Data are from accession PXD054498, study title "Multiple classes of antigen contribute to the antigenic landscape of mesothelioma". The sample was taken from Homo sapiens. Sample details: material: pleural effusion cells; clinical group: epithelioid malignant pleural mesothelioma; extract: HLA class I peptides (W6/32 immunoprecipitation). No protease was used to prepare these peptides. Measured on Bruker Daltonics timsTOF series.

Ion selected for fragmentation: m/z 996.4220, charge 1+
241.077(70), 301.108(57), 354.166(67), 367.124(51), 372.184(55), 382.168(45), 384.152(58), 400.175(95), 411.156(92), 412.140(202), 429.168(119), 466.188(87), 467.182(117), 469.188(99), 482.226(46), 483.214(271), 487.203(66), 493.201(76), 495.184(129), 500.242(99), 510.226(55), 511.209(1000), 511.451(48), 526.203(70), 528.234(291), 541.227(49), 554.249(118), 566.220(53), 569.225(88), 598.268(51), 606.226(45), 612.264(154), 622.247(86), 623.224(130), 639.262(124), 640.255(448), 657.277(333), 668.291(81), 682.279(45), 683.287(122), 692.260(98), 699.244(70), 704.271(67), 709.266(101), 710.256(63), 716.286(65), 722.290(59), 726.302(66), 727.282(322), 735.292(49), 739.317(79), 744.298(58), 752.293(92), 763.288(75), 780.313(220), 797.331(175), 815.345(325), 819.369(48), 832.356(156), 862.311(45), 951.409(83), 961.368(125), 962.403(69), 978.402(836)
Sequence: QEGNVESAY
Confidence in the match: 0.99
Elemental formula: C41H61N11O18
Bonds covered: 5 of 8
Source protein: Small ribosomal subunit protein bS21m (MRPS21, P82921)
Protein positions: 15-23
Species: Homo sapiens
Peak labels:
mz,ion
301.108,int EGN
400.175,int EGNV
411.156,b4-18
412.140,b4-17
429.168,b4
469.188,y4
500.242,a5
510.226,b5-18
511.209,b5-17
528.234,b5
639.262,b6-18
640.255,b6-17
657.277,b6
722.290,y7-17
726.302,b7-18
727.282,b7-17
739.317,y7
797.331,b8-18
815.345,b8
978.402,p-18